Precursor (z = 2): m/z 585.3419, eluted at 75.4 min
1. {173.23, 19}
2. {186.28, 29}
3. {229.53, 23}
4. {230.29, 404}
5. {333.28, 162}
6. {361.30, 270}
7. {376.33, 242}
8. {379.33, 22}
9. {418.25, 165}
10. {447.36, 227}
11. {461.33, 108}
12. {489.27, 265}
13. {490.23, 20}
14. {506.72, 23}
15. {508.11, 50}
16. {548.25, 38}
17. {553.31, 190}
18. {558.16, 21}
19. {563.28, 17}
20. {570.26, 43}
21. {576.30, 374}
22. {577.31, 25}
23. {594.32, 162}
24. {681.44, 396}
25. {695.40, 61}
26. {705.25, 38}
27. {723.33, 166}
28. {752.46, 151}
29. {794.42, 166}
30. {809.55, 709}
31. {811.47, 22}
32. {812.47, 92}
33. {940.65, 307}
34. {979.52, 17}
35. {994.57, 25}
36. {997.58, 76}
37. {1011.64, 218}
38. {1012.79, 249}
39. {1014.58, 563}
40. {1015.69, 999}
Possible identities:
  (tmt)-MGASFAK(tmt) (99%)
Mods: a TMT 6/10/11-plex tag on the N-terminus and a TMT 6/10/11-plex tag on K7 | Molecular formula: C47[13C]8H90N10[15N]2O13S | Calculated mass: 1168.6680 Da | Matched intensity: 47% | Bonds covered: 6 of 6 | Organism: Paratrimastix pyriformis | Specificity: one end was not made by the enzyme | Order taken from the database: none
Fragment assignments: 809.55 y6, 681.44 y4, 361.30 b1, 489.27 b3, 376.33 y1, 447.36 y2, 723.33 b5, 794.42 b6, 418.25 b2, 333.28 a1, 594.32 y3, 752.46 y5, 461.33 a3, 695.40 a5, 705.25 b5-H2O, 548.25 a4, 558.16 b4-H2O, 490.23 b3 isotope

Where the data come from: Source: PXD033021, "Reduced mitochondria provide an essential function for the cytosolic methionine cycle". Species: Paratrimastix pyriformis. Conditions of this sample: material: cells; tmt channels: differential centrifugation subcellular fractions (LOPIT). Protease for the digest: trypsin. Fragmentation by CID; spectra measured on Orbitrap Fusion. Low-resolution MS/MS; allow 0.5 m/z on fragment masses.